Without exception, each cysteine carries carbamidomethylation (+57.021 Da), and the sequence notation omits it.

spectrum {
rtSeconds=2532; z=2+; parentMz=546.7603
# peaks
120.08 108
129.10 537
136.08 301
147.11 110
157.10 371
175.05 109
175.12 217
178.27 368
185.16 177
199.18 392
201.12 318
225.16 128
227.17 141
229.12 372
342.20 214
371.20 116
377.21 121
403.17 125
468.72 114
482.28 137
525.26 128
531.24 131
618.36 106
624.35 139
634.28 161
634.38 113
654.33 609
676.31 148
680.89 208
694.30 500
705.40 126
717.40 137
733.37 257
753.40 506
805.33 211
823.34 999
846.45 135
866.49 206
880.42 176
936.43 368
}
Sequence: [Carbamyl]-LIEYCHSK
Reliability: probable
PTMs: carbamylation on the N-terminus | Theoretical neutral mass: 1091.5070 Da | Precursor error: -0.9 ppm | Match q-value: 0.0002 | Taxon: Mus musculus | Neutral mass: 1091.506 Da | Residues the ladder does not order: H6-S7
Peak annotations:
129.10 a(1)
136.08 immonium Y
147.11 y(1)
157.10 b(1)
371.20 y(3)
403.17 y(6)-H2O^2
468.72 y(7)^2
531.24 y(4)
694.30 y(5)
805.33 y(6)-H2O
823.34 y(6)
936.43 y(7)

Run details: Biological source: Mus musculus. Recorded for this sample: material: kidney; time: adult; extract: 80S ribosome (monosome) proteins. Protease for the digest: trypsin. Note that the data were acquired on Orbitrap Fusion Lumos with HCD fragmentation.